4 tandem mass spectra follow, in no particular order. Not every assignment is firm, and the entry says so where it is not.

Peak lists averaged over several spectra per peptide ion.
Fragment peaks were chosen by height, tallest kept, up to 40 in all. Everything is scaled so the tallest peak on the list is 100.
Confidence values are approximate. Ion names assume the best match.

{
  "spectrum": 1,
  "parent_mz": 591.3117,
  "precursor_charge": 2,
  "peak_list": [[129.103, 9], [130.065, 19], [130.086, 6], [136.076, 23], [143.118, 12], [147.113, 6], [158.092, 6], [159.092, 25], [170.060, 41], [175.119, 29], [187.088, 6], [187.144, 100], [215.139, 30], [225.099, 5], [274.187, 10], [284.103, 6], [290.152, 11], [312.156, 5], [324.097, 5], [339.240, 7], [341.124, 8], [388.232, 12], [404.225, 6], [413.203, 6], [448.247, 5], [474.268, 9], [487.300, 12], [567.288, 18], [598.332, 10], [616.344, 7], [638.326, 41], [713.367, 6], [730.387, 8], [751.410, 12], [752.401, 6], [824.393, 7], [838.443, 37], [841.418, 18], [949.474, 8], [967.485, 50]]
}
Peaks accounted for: 136.076 (imm Y) | 158.092 (y1-NH3) | 175.119 (y1) | 187.144 (a2) | 215.139 (b2) | 404.225 (y3) | 413.203 (b4-H2O) | 567.288 (y4) | 638.326 (y5) | 751.410 (y6) | 752.401 (y6 M+1) | 838.443 (y7) | 949.474 (y8-H2O) | 967.485 (y8)
Leading candidate: TLESIAYQTR
How sure: secure
Calculated monoisotopic mass: 1180.6088 Da
Explained intensity: 57%
Bond coverage: 7 of 9

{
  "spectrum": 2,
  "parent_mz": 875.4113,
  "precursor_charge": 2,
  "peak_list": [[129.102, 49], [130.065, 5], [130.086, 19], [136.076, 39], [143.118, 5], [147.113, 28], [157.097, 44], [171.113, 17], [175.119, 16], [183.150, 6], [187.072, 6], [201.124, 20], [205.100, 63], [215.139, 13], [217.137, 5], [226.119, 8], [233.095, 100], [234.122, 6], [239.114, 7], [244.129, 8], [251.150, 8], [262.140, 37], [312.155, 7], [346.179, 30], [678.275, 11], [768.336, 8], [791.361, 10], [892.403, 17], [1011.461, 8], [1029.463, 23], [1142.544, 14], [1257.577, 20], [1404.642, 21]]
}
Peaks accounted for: 129.102 (y1-H2O) | 130.086 (y1-NH3) | 147.113 (y1) | 205.100 (a2) | 215.139 (int TL) | 233.095 (b2) | 239.114 (int HT) | 244.129 (y2-H2O) | 251.150 (int IH) | 262.140 (y2) | 346.179 (b3) | 678.275 (y5) | 791.361 (y6) | 892.403 (y7) | 1011.461 (y8-H2O) | 1029.463 (y8) | 1142.544 (y9) | 1257.577 (y10) | 1404.642 (y11)
Leading candidate: TMLFN(deam)IHTLDWDDK
How sure: secure
Calculated monoisotopic mass: 1748.8080 Da
Explained intensity: 72%
Bond coverage: 10 of 13

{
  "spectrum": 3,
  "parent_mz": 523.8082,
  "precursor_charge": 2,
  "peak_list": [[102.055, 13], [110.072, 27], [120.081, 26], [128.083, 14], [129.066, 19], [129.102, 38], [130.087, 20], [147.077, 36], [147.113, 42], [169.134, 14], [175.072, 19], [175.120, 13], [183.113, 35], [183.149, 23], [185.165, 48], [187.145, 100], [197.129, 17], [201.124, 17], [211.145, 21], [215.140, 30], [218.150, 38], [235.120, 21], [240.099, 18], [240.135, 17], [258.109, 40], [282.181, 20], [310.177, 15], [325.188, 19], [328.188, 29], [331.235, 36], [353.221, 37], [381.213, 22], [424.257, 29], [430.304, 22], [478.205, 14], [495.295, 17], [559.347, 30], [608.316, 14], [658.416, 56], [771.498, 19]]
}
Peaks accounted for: 102.055 (imm E) | 129.102 (y1-H2O) | 130.087 (y1-NH3) | 147.077 (a2) | 147.113 (y1) | 175.072 (b2) | 201.124 (y2-NH3) | 218.150 (y2) | 258.109 (b3-H2O) | 310.177 (int VEV-H2O) | 328.188 (int VEV) | 331.235 (y3) | 430.304 (y4) | 559.347 (y5) | 658.416 (y6) | 771.498 (y7)
Leading candidate: SSTLVEVLAK
How sure: secure
Calculated monoisotopic mass: 1045.6019 Da
Explained intensity: 43%
Bond coverage: 8 of 9

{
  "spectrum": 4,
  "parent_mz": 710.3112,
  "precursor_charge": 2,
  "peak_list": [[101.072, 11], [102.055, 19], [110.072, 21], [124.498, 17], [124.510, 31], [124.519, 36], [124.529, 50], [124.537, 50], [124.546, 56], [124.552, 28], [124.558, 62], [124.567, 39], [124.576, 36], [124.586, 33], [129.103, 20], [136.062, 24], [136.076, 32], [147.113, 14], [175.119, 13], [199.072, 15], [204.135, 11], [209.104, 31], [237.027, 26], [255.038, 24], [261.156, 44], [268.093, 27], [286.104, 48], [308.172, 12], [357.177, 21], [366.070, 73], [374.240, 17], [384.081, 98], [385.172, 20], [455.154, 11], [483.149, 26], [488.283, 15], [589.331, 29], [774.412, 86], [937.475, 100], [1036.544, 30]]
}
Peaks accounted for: 101.072 (imm Q) | 102.055 (imm E) | 129.103 (y1-H2O) | 136.076 (imm Y) | 147.113 (y1) | 204.135 (y2) | 237.027 (b2-H2O) | 255.038 (b2) | 261.156 (y3) | 286.104 (b3-H3PO4) | 366.070 (b3-H2O) | 374.240 (y4) | 384.081 (b3) | 385.172 (b4-H3PO4) | 455.154 (a4) | 483.149 (b4) | 488.283 (y5) | 589.331 (y6) | 774.412 (y8) | 937.475 (y9) | 1036.544 (y10)
Leading candidate: SS(ph)EVYGQTNIGGK
How sure: favoured
Next best: S(ph)SEVYGQTNIGGK (outside chance)
Positional isomers that this scan does not fully resolve.

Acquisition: Organism: Escherichia coli. MS/MS fragmentation: HCD.